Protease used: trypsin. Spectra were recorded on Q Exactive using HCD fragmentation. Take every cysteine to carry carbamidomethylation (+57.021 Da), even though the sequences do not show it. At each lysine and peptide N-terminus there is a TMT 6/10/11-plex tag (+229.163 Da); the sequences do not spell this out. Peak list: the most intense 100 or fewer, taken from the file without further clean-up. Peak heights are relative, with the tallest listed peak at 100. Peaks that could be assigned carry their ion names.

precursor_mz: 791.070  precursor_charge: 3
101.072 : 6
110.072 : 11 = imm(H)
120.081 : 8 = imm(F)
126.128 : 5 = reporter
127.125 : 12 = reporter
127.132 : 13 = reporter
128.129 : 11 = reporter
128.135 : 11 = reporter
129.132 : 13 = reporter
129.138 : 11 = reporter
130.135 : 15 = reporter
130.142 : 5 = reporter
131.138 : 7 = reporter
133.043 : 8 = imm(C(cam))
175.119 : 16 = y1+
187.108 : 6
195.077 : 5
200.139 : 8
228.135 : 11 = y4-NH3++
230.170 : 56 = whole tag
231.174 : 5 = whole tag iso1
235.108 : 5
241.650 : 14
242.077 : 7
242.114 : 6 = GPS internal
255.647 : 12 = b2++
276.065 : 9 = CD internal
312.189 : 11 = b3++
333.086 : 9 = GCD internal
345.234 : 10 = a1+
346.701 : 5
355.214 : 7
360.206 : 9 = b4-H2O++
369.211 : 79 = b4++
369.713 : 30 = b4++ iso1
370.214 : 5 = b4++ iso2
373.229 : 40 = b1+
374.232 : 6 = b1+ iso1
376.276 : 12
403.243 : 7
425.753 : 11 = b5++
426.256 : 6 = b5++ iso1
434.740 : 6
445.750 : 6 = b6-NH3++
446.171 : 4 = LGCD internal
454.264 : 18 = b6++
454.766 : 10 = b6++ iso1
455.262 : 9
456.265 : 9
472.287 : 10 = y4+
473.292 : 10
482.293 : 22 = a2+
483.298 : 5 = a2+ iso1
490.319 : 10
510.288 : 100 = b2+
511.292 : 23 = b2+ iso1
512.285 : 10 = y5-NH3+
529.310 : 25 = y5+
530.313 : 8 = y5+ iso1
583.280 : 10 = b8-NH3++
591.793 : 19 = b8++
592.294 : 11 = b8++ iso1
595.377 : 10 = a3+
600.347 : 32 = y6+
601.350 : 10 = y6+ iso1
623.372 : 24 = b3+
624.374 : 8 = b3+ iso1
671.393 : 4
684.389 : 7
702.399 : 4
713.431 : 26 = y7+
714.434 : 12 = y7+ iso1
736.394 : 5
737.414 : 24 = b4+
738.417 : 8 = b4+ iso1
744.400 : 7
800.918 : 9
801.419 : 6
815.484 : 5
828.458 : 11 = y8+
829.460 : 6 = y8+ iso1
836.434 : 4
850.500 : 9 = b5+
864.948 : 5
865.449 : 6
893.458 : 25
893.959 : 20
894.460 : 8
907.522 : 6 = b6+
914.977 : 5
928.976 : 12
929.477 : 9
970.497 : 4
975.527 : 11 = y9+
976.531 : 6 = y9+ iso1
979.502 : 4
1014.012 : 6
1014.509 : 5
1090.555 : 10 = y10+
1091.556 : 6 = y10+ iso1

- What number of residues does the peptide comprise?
  Residues: 19.

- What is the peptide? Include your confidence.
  {"E[Methyl]HINLGCDVDFDIAGPSIR": "very likely, 90%"}

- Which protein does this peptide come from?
  Non-selective voltage-gated ion channel VDAC1 (Vdac1, Q60932), residues 134 to 152.